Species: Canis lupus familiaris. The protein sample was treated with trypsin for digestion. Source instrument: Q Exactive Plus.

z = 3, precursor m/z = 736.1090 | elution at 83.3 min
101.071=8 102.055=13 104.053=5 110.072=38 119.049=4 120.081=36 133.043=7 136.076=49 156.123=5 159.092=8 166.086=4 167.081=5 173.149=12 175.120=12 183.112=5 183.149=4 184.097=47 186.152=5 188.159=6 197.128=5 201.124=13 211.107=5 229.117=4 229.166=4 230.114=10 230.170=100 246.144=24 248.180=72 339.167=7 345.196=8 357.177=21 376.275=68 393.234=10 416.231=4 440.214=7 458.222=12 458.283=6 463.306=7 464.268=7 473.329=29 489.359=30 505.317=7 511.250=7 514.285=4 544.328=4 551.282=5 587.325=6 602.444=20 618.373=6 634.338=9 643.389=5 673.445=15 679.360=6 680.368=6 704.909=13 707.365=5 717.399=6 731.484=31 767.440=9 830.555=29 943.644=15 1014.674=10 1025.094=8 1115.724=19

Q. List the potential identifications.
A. (tmt)-YAWGLNELK(tmt)PISK(tmt), probability 98%

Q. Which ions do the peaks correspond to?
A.
Imm-E	102.055
Imm-Y	136.076
Imm-W	159.092
whole tag	230.170
y1+	376.275
b1+	393.234
y2+	463.306
b2+	464.268
y4+	673.445
b4+	707.365
b9++	767.440

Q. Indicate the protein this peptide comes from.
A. alpha-1,2-Mannosidase (MAN1A1, A0A8C0N380), residues 334 to 346.

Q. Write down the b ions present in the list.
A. b1, b2, b4 and b9.